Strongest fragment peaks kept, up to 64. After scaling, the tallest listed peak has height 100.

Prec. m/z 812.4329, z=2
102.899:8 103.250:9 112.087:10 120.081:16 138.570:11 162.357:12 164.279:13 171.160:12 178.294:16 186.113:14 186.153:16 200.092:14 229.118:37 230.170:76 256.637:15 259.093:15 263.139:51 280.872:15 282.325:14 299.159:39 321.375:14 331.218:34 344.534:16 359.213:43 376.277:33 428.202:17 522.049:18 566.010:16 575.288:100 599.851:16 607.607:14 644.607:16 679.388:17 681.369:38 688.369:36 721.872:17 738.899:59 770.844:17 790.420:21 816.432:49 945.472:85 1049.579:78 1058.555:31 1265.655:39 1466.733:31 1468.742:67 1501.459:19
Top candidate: (+229.16)-ETDLQELFRPF 99%
Mods: a TMT 6/10/11-plex tag on the N-terminus
Formula: C72[13C]4H115N16[15N]O22
Error: +0.3 ppm
Share of listed intensity explained: 56%
Bond coverage: 7 of 10
Protein: Eukaryotic translation initiation factor 3 subunit G (EIF3G, A0A8C0TEQ5)
Residues: 252-262
Neutral mass: 1622.851 Da
Specificity: one end was not made by the enzyme
Residues whose order the peaks leave open: T2-D3, F8-R9, P10-F11
Annotation: 575.288 b3, 945.472 b6, 1049.579 y8, 230.170 cleaved tag, 263.139 y2, 816.432 b5, 359.213 b1, 1265.655 y10, 681.369 b9^2, 229.118 int(DL), 688.369 b4, 331.218 a1, 1058.555 b7, 790.420 y6-H2O, 679.388 y5, 120.081 immonium F, 112.087 immonium R-NH3

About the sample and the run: Species sampled: Canis lupus familiaris. Sample conditions: strain: MDCK-II. enzyme=trypsin. Instrument = Orbitrap Fusion Lumos.